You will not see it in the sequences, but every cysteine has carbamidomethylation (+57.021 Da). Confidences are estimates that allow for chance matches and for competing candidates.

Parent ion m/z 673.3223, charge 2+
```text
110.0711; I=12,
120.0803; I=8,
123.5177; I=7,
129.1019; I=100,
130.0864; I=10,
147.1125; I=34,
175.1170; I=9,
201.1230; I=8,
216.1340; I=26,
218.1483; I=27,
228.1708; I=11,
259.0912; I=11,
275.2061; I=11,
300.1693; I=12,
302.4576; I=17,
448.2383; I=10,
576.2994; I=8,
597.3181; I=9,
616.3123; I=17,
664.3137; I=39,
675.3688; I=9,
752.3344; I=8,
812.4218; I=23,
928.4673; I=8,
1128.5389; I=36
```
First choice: EEFQHVQTEAK - confident, 99%
PTMs: none; Elemental formula: C58H88N16O21; Mass error: -0.7 ppm; Share of listed intensity explained: 65%; Backbone bonds with an ion: 7 of 10; Protein: DUF4729 domain-containing protein (100679314, A0A7M7H894); Protein positions: 219-229; Species: Nasonia vitripennis; Measured neutral mass: 1344.630 Da; Order taken from the database: F3-Q4, T8-E9
Ion assignments:
```text
110.0711; I=12 [Imm-H],
120.0803; I=8 [Imm-F],
123.5177; I=7 [?],
129.1019; I=100 [y1-H2O],
130.0864; I=10 [y1-NH3],
147.1125; I=34 [y1],
175.1170; I=9 [?],
201.1230; I=8 [y2-NH3],
216.1340; I=26 [?],
218.1483; I=27 [y2],
228.1708; I=11 [?],
259.0912; I=11 [b2],
275.2061; I=11 [?],
300.1693; I=12 [?],
302.4576; I=17 [?],
448.2383; I=10 [y4],
576.2994; I=8 [y5],
597.3181; I=9 [?],
616.3123; I=17 [?],
664.3137; I=39 [parent-H2O++],
675.3688; I=9 [y6],
752.3344; I=8 [b6-H2O],
812.4218; I=23 [y7],
928.4673; I=8 [?],
1128.5389; I=36 [?]
```

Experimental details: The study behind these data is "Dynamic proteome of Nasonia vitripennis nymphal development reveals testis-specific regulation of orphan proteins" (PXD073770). Sample source (organism): Nasonia vitripennis. Proteolytic enzyme: trypsin. Instrument for these spectra: Q Exactive HF.